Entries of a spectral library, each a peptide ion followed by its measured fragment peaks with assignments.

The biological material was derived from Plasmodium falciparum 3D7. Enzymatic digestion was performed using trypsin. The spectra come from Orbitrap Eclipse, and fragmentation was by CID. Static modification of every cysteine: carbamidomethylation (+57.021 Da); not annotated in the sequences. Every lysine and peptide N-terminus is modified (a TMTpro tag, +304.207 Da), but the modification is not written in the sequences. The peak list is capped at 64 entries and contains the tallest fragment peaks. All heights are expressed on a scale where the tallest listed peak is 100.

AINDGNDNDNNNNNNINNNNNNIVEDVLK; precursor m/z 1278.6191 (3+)
451.321(97) [y1] 489.337(17) [b2] 564.405(78) [y2] 663.474(25) [y3] 718.407(33) [b4]
778.502(42) [y4] 845.459(19) [y12^2] 893.970(21) [y13-17^2] 902.482(55) [y13^2] 902.982(76) [y13^2 13C]
907.545(84) [y5] 959.023(13) [y14^2] 959.524(19) [y14^2 13C] 1005.487(20) 1006.614(100) [y6]
1016.547(29) 1073.568(27) 1119.531(21) 1119.697(31) [y7] 1130.086(15) [y17^2]
1130.591(26) [y17^2 13C] 1181.628(13) 1187.613(26) 1230.614(32) 1233.744(24) [y8]
1255.931(21) 1261.932(42) 1347.783(22) [y9] 1348.596(18) 1350.574(16)
1359.661(15) 1398.099(14) 1398.600(42) 1406.615(29) 1407.113(60)
1415.124(26) 1415.626(94) 1416.662(20) 1447.639(20) 1456.153(16)
1456.647(34) 1461.830(18) [y10] 1462.640(24) 1465.663(23) 1521.169(15)
1529.683(15) 1531.217(17) 1575.873(14) [y11] 1576.678(23) 1578.680(20)
1587.188(14) 1617.241(18) 1619.208(17) 1627.721(13) 1628.214(43)
1636.727(35) 1665.753(15) 1674.263(29) 1684.759(53) 1690.722(16)
1693.271(42) 1730.804(14) 1804.768(21) 1918.815(16)
Conf.: very strong, 99%